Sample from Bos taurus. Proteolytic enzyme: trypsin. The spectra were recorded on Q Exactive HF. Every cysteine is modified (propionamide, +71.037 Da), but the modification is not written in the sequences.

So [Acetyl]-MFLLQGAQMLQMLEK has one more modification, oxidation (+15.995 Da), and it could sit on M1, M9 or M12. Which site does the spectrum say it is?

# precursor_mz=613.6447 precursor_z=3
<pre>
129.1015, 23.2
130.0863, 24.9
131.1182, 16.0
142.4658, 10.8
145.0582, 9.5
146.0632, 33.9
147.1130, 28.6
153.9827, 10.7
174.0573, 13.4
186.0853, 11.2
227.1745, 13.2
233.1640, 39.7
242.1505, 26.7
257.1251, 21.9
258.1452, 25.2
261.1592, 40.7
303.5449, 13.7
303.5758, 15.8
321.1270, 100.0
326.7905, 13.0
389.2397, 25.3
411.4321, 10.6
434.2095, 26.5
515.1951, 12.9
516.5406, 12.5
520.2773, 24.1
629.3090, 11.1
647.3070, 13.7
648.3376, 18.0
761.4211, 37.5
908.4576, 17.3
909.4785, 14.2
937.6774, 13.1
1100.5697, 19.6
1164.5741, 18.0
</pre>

It is on M9, making the peptide [Acetyl]-MFLLQGAQM[Oxidation]LQMLEK. The signal assigned to y4 at 520.2773, y5 at 648.3376 and y6 at 761.4211 is compatible with M9 and not with M12. The evidence from b2 at 321.1270, b3 at 434.2095 and y10 at 1164.5741 fits M9 and not M1.

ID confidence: very strong
Identified fragments:
mz,ion
321.1270,b2
261.1592,int. FL
233.1640,int. FL-CO
761.4211,y6
146.0632,a1
147.1130,y1
242.1505,int. LQ
434.2095,b3
389.2397,y3
258.1452,y2-H2O
130.0863,y1-NH3
520.2773,y4
129.1015,y1-H2O
257.1251,int. QGA
1100.5697,y10-CH4SO
1164.5741,y10
648.3376,y5
908.4576,y7
174.0573,b1
227.1745,int. LL
186.0853,int. QG